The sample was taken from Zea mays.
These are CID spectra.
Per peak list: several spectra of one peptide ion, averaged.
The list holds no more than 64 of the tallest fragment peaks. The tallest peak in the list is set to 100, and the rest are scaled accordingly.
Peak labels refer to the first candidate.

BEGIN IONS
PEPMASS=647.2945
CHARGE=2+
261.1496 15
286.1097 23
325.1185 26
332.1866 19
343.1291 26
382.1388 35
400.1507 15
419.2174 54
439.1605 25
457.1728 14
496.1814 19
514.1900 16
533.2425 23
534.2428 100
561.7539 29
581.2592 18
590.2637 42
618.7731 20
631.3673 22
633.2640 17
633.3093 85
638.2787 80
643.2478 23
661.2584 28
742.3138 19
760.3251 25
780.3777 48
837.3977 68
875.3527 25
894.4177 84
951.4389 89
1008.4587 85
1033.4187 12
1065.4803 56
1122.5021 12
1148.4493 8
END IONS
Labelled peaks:
534.2428 → y5+
951.4389 → y10+
633.3093 → y6+
1008.4587 → y11+
894.4177 → y9+
638.2787 → p-H2O++
837.3977 → y8+
1065.4803 → y12+
419.2174 → y4+
780.3777 → y7+
590.2637 → y14++
382.1388 → b7-H2O+
561.7539 → y13++
661.2584 → b10+
343.1291 → b6+
325.1185 → b6-H2O+
760.3251 → b11+
439.1605 → b8-H2O+
875.3527 → b12+
286.1097 → b5+
533.2425 → y12++
643.2478 → b10-H2O+
618.7731 → y15++
742.3138 → b11-H2O+
496.1814 → b9-H2O+
332.1866 → y3+
581.2592 → y14-H2O++
633.2640 → a10+
514.1900 → b9+
261.1496 → y2+
400.1507 → b7+
457.1728 → b8+
1033.4187 → b14+
1122.5021 → y13+
Plausible peptides:
#1 GGGGGGGGGFVDSANK: confident, 99%
Modified residues: none; Molecular formula: C52H80N18O21; Share of listed intensity explained: 98%; Bond coverage: 14 of 15; Residues whose order the peaks leave open: N15-K16